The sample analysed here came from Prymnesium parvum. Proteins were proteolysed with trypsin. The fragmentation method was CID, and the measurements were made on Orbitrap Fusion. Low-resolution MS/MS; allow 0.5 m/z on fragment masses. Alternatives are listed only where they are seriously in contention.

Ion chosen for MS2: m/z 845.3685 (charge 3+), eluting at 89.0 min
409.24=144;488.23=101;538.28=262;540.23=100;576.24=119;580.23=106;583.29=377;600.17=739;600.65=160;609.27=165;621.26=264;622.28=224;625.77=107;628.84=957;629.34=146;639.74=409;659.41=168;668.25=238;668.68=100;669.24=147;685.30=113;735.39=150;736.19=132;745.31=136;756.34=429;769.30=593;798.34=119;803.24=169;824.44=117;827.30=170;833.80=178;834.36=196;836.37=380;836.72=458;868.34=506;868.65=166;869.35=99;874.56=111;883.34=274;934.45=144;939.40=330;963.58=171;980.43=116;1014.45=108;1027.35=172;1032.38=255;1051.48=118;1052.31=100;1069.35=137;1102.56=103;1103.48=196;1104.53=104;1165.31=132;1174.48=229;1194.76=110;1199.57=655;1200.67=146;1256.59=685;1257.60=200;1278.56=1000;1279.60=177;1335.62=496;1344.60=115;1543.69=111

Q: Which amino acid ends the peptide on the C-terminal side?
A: Lysine (K)

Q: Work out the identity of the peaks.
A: 1278.56 (b11), 628.84 (y11 2+), 1256.59 (y11), 1199.57 (y10), 769.30 (y6), 868.34 (y7), 1335.62 (b12), 639.74 (b11 2+), 583.29 (b10 2+), 939.40 (y8), 883.34 (b16 2+), 538.28 (y4), 668.25 (b12 2+), 1257.60 (y11 M+1), 834.36 (b15 2+), 1279.60 (b11 M+1), 963.58 (b17 2+), 659.41 (b12-H2O 2+), 609.27 (y5), 1200.67 (y10 M+1), 409.24 (y3), 798.34 (b14 2+), 685.30 (y12 2+), 874.56 (b16-H2O 2+), 1194.76 (b21 2+), 1102.56 (y9)

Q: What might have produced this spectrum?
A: M[+15.9949]LEGHYVM[+15.9949]DGIGPYAVC[+57.0215]AEDFK - 98%

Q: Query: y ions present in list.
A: y3, y4, y5, y6, y7, y8, y9, y10, y11 and y12.